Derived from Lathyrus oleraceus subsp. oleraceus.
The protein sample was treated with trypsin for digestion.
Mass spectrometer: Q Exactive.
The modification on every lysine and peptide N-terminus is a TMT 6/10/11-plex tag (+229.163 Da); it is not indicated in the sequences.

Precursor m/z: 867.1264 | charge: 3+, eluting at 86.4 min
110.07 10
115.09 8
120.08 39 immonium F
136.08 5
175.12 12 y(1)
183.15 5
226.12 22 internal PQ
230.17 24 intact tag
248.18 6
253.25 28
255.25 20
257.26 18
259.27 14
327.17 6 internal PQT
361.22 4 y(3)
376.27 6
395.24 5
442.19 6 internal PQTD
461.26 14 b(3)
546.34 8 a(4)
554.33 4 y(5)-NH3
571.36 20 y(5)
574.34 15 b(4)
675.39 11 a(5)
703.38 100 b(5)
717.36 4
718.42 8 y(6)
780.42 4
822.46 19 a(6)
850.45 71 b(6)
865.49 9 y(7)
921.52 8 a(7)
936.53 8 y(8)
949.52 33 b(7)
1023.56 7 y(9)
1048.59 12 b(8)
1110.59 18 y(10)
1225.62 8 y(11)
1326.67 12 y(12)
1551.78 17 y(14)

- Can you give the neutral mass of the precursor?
  2598.357 Da. Working: subtract the proton mass 1.00728 from the m/z, then multiply by 3.

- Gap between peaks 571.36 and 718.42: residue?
  The residue matching the gap of 147.06 is phenylalanine (F), residue mass 147.07.

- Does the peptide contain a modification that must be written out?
  No.

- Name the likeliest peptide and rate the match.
  1. SGSLEFVVPQTDSSAFFPISVR (0.99)

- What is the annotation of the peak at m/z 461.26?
  m/z 461.26 is assigned as b(3), that is, the first 3 residues (SGS), charge 1+.

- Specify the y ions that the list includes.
  y1, y3, y5, y6, y7, y8, y9, y10, y11, y12 and y14.

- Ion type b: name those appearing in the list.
  b3, b4, b5, b6, b7 and b8.